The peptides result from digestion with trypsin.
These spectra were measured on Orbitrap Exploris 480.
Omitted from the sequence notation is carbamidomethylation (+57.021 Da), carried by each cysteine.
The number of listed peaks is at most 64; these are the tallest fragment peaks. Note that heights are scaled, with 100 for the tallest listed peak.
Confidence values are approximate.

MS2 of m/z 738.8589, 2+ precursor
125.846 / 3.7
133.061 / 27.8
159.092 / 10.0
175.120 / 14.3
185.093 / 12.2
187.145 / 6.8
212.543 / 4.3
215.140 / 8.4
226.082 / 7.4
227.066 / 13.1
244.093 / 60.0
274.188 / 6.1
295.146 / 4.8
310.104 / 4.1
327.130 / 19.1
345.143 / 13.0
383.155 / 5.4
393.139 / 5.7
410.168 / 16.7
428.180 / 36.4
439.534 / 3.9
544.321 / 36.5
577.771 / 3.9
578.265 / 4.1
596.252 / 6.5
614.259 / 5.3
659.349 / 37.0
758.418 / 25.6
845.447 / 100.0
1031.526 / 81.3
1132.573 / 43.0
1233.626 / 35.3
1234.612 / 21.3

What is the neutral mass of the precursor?
1475.703 Da. Working: subtract the proton mass 1.00728 from the m/z, then multiply by 2.

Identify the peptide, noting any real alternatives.
DQTTWSVDGNVVR 99%

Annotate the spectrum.
159.092 imm. W; 175.120 y1; 226.082 b2-H2O; 227.066 b2-NH3; 244.093 b2; 274.188 y2; 327.130 b3-H2O; 345.143 b3; 428.180 b4-H2O; 544.321 y5; 614.259 b5-H2O; 659.349 y6; 758.418 y7; 845.447 y8; 1031.526 y9; 1132.573 y10; 1233.626 y11

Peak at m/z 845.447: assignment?
m/z 845.447 is due to y8, that is, the last 8 residues (SVDGNVVR), charge 1+.

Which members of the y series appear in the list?
y1, y2, y5, y6, y7, y8, y9, y10 and y11.